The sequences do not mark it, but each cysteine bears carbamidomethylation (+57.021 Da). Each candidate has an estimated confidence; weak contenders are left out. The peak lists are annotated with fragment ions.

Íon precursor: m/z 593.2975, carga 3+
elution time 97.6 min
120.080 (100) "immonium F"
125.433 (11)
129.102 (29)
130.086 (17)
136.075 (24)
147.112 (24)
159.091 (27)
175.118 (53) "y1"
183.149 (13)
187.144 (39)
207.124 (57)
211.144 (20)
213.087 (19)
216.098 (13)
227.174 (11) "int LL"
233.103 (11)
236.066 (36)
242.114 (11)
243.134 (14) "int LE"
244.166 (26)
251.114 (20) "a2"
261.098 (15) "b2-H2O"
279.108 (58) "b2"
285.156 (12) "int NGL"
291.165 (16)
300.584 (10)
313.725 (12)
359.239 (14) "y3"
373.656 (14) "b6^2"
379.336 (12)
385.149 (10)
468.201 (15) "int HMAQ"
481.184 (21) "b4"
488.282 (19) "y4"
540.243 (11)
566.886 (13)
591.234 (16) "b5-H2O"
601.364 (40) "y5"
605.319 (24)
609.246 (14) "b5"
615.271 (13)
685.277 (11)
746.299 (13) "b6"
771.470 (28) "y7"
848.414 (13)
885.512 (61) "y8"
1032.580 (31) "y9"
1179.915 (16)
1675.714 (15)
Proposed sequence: (+26)-DHMAQHFNGLLEIAR [good, 85%]
Monoisotopic mass: 1776.8730 Da; Precursor mass error: -1.3 ppm; Backbone bonds with an ion: 10 of 14; Species: Homo sapiens; Order not fixed by the main ion series: D1-H2, M3-A4, G9-L10, I13-A14

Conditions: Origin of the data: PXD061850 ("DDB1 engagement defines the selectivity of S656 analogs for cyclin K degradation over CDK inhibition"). The sample was taken from Homo sapiens. Conditions of this sample: strain: OCI-AML5; material: cells. Protein cleavage by trypsin. Instrument = Q Exactive HF; fragmentation = HCD.